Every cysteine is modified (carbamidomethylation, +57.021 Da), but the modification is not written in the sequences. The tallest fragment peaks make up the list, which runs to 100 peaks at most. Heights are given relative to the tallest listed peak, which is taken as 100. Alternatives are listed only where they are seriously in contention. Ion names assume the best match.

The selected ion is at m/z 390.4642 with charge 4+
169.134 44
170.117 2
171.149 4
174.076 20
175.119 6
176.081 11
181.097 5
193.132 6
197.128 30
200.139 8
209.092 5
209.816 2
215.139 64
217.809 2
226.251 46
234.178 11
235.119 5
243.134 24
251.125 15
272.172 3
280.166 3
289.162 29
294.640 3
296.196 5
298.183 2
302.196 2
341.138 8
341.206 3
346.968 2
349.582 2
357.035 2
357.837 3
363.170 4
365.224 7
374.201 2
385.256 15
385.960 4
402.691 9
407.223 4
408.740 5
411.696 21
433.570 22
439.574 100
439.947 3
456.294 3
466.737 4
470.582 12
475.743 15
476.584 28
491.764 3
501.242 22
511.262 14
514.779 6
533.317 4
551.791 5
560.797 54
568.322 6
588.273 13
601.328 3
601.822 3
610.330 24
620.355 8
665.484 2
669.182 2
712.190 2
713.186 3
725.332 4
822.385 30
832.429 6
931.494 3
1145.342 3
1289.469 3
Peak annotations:
y1 +R: 175.119
y2 +N: 289.162
y4 +PD: 501.242
y4++: 251.125
y5 +S: 588.273
y5++: 294.640
y6 +H: 725.332
y6++: 363.170
y7 +P: 822.385
y7++: 411.696
y8++ +K: 475.743
y9++ +A: 511.262
y10++ +V: 560.797
y10+++: 374.201
y11++ +V: 610.330
y11+++: 407.223
y12+++ +P: 439.574
b2 +LE: 243.134
y7-H2O++: 402.691
y8-H2O++: 466.737
y10-H2O++: 551.791
y11-H2O++: 601.328
y11-NH3++: 601.822
a2: 215.139
parent-H2O++++: 385.960
PV-CO internal: 169.134
PV internal: 197.128
AK internal: 200.139
PH internal: 235.119
PVV internal: 296.196
Suggested sequence: LEPVVAKPHSPDNR
ID confidence: 0.99
Molecular formula: C68H111N21O21 | Error: +0.9 ppm | Backbone bonds with an ion: 11 of 13 | Residues whose order the peaks leave open: L1-E2, P11-D12

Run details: Organism(s): Arabidopsis thaliana. Sample conditions: strain: Col-0; genotype: wild type; material: root; treatment: abscisic acid (ABA); dose: 50 µM; time: 0 min; extract: phosphopeptide enrichment (HAMMOC). Proteins were proteolysed with trypsin. Spectra were acquired by HCD fragmentation; the instrument was Q Exactive.